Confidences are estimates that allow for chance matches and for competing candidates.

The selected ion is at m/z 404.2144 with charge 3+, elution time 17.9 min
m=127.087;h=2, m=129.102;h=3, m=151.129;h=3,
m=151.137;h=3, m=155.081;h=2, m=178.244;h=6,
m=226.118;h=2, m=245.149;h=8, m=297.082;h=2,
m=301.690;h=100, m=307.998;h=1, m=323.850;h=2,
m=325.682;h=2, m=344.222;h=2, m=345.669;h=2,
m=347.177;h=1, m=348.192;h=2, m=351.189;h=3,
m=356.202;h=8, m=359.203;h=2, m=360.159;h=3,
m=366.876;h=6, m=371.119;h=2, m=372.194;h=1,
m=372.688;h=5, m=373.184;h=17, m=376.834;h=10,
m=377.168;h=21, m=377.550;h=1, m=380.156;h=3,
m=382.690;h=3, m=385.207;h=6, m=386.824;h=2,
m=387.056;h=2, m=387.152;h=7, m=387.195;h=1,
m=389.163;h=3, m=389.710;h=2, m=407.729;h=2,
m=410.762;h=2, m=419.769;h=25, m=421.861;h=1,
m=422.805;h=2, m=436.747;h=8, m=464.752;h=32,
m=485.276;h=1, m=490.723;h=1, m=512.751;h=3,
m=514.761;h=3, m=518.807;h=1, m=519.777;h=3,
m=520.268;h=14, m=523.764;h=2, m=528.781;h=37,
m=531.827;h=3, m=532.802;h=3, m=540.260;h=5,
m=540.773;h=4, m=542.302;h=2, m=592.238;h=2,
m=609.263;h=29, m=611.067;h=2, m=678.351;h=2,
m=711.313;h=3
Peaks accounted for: {"301.69": "y5^2", "359.20": "y6^2", "407.73": "y7^2", "464.75": "y8^2", "528.78": "y9^2", "385.21": "y10^3", "155.08": "b2", "609.26": "b6", "519.78": "y9-18^2", "520.27": "y9-17^2", "380.16": "b4-17", "592.24": "b6-17", "127.09": "a2", "226.12": "int(PQ)"}
Leading candidate: GPQNPDSRARL - 99%
Modifications: none; Error: -0.1 ppm; Matched intensity: 53%; From protein: Chondroitin sulfate glucuronyltransferase (CHPF2, Q9P2E5); Species: Homo sapiens; Neutral mass: 1209.621 Da

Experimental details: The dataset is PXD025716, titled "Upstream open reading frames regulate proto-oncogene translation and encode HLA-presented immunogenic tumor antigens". The sample material stems from Homo sapiens. Immunopeptidome study searching for HLA class I ligands derived from upstream open reading frames (uORFs) in malignant and benign tissues to find tumor-associated antigens. This deposit holds only benign CD34-enriched hematopoietic progenitor cells from five donors, each measured in 3 to 5 technical replicate injections. Experimental condition: material: CD34-enriched hematopoietic progenitor cells from mobilized blood; clinical group: benign (no hematological malignancy); extract: HLA class I peptides (W6/32 immunoaffinity); method: nano-LC-MS/MS, Orbitrap Fusion Lumos, CID, positive. Undigested sample; no protease applied. MS/MS fragmentation: CID.